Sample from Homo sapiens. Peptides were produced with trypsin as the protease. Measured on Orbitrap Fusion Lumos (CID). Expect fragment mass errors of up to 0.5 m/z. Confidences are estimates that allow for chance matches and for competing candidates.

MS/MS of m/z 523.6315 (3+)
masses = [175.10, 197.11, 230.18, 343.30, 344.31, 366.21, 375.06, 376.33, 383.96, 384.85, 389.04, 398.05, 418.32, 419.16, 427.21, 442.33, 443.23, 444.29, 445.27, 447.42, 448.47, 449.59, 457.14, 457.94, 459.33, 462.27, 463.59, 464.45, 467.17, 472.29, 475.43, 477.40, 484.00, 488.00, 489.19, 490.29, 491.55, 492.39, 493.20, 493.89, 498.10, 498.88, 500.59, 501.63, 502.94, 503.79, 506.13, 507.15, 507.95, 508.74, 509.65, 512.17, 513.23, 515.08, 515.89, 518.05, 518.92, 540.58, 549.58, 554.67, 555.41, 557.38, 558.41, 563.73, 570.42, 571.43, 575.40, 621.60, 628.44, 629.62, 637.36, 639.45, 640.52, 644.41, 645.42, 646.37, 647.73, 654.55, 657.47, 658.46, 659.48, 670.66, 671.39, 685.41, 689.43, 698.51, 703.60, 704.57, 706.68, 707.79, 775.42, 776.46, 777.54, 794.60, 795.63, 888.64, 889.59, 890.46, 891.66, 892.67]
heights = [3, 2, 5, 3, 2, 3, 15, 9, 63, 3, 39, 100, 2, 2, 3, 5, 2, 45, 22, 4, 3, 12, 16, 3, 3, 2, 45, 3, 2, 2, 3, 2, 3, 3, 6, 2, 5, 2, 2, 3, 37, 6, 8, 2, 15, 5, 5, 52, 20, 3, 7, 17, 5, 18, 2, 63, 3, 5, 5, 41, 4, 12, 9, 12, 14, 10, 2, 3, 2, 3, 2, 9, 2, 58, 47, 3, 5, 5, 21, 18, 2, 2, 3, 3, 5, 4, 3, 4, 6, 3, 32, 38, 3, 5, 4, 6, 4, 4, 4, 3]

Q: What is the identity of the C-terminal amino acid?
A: Arginine, R.

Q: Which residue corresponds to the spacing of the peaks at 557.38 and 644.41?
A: The interval measures 87.03 and matches serine (S), residue mass 87.03.

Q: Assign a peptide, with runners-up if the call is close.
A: (+229.16)-VLQSHMSLPATR [0.99]

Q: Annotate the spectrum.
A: y1 (175.10); y4 (444.29); y5 (557.38); y6 (644.41); y7 (775.42); y8++ (457.14); y9++ (500.59); b2 (442.33); b3 (570.42); b4 (657.47); b5 (794.60); b5++ (398.05); b6++ (463.59); b7++ (507.15); b4-H2O (639.45); b5-H2O (776.46); prec-H2O+++ (518.05)

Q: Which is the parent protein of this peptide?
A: AP-1 complex subunit gamma-like 2 (AP1G2, O75843), residues 513 to 524.

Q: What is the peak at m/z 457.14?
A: The ion at m/z 457.14 is y8++, corresponding to the last 8 residues (HMSLPATR), charge 2+.